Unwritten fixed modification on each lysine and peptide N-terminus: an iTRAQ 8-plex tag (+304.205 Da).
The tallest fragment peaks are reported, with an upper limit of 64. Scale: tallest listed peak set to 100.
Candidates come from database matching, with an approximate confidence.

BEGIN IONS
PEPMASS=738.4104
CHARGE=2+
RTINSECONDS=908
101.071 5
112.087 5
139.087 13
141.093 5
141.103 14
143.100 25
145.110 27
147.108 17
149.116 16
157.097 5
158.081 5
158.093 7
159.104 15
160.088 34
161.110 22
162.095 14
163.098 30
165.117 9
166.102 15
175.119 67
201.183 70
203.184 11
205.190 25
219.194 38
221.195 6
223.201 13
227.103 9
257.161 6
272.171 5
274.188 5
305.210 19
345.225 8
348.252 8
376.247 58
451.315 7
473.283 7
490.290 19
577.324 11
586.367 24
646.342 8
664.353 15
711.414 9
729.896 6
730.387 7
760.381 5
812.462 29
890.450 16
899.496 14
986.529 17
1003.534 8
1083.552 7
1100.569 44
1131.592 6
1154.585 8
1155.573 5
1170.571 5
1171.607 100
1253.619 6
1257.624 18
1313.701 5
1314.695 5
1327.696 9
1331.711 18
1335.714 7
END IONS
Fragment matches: 175.12 y1 +R, 274.19 y2 +V, 345.23 y3 +A, 473.28 y4 +Q, 586.37 y5 +L, 812.46 y7 +PE, 899.50 y8 +S, 986.53 y9 +S, 1100.57 y10 +N, 376.25 b1 +A, 490.29 b2 +N, 577.32 b3 +S, 664.35 b4 +S, 890.45 b6 +PE, 1003.53 b7 +L, 1131.59 b8 +Q, 158.09 y1-NH3, 257.16 y2-NH3, 1083.55 y10-NH3, 646.34 b4-H2O, 348.25 a1, 729.90 precursor-NH3^2, 101.07 Imm-Q, 112.09 Imm-R-NH3, 305.21 cleaved tag
Candidate: ANSSPELQAVR [99%]
Chemical formula: C55[13C]7H106N19[15N]O21 | Calculated mass: 1474.8047 Da | Matched intensity: 39% | Bond coverage: 9 of 10 | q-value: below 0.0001 | Observed mass: 1474.806 Da | Residues whose order the peaks leave open: P5-E6

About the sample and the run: The sample comes from Acanthochromis polyacanthus. Sample conditions: material: whole brain; time: juvenile, 5 weeks old; extract: protein, tryptic peptides, SCX fractionated; mixed channels: control and elevated CO2 (short-term, long-term, inter-generational) for sensitive and tolerant parental phenotypes. The sample was digested using trypsin. The experiment used Q Exactive HF as its mass spectrometer.